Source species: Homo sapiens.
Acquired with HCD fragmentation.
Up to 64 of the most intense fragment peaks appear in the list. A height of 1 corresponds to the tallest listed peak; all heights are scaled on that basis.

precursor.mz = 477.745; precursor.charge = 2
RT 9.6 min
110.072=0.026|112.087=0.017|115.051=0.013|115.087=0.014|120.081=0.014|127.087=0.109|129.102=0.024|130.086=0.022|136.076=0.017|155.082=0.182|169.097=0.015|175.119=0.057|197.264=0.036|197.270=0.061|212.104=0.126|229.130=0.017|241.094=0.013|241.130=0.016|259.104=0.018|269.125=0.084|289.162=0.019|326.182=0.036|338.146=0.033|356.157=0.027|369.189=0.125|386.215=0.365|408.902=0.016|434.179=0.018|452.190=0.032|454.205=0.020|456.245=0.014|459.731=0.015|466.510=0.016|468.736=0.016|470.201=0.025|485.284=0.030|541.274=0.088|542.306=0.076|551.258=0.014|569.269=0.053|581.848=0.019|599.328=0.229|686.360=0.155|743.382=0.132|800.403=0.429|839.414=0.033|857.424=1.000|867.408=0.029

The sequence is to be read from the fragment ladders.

The precursor at m/z 477.745, charge 2+, has a neutral mass of 953.475 Da.

From a start of water plus a proton (19.018), the y ions read from the C-terminal end:
y1 175.119: +156.101 = R
y ion 289.162: +114.043 = a mass that would fit N, or G + G
y ion 386.215: +97.053 = P
y ion 485.284: +99.069 = V
y ion 542.306: +57.022 = G
y ion 599.328: +57.022 = G
y ion 686.360: +87.032 = S
y ion 743.382: +57.022 = G
y ion 800.403: +57.021 = G
y ion 857.424: +57.021 = G
Taking the last y ion from MH+ leaves 97.06 = P

Reading from the N-terminal end, the b series starts at a proton (1.007):
b2 155.082: +154.075 = a gap consistent with G + P
b3 212.104: +57.022 = G
b4 269.125: +57.021 = G
b5 356.157: +87.032 = S
b ion 470.201: +114.044 = a mass that would fit N, or G + G
b ion 569.269: +99.068 = V

Result: PGGGSGGVP[gap 114.043]R, incomplete where a mass is shown.

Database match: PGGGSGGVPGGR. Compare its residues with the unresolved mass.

114.043 = GG (calculated 114.043)
Peptide mass: 953.468 Da (calculated).

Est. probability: 99%
Peak identities:
* 112.09 = immonium R-NH3
* 115.05 = internal-GG
* 127.09 = a(2)
* 155.08 = b(2)
* 175.12 = y(1)
* 212.10 = b(3)
* 241.13 = a(4)
* 259.10 = internal-GGGS
* 269.13 = b(4)
* 289.16 = y(3)
* 338.15 = b(5)-H2O
* 356.16 = b(5)
* 369.19 = y(4)-NH3
* 386.22 = y(4)
* 452.19 = b(7)-H2O
* 468.74 = parent-H2O++
* 470.20 = b(7)
* 485.28 = y(5)
* 541.27 = a(8)
* 542.31 = y(6)
* 551.26 = b(8)-H2O
* 569.27 = b(8)
* 599.33 = y(7)
* 686.36 = y(8)
* 743.38 = y(9)
* 800.40 = y(10)
* 839.41 = y(11)-H2O
* 857.42 = y(11)